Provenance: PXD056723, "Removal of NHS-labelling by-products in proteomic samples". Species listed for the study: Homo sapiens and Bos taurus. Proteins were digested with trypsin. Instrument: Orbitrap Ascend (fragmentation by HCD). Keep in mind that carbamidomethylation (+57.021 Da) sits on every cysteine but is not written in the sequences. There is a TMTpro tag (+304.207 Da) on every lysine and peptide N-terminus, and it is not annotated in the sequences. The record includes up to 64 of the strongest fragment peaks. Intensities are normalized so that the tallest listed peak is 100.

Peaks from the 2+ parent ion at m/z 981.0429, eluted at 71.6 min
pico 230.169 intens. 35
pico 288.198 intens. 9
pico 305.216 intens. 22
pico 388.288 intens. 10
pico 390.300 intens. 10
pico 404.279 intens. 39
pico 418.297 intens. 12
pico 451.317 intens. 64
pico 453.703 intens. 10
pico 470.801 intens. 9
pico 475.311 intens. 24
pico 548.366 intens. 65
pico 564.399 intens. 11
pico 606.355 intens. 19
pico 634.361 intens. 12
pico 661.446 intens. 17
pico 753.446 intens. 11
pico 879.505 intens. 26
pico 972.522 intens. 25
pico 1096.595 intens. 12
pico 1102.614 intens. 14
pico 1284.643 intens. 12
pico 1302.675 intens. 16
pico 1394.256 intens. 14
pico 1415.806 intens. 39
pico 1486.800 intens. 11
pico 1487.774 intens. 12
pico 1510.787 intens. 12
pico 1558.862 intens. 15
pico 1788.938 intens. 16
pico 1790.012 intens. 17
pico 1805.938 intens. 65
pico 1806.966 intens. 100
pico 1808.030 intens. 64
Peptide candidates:
* VAMFLTDSNNIK (99%)
Modified residues: only the fixed ones | Elemental formula: C75[13C]14H147N17[15N]4O25S | Error: -12.0 ppm | Share of listed intensity explained: 27% | Bonds covered: 6 of 11 | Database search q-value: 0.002 | Protein: Lysine--tRNA ligase (KARS1, Q15046) | Residues: 554-565 | Precursor neutral mass: 1960.071 Da | Order taken from the database: F4-D7, S8-N10
Assigned peaks: 451.317 (y1) | 564.399 (y2) | 879.505 (y5) | 1486.800 (y10) | 404.279 (b1) | 475.311 (b2) | 606.355 (b3) | 1510.787 (b11) | 972.522 (precursor-17^2)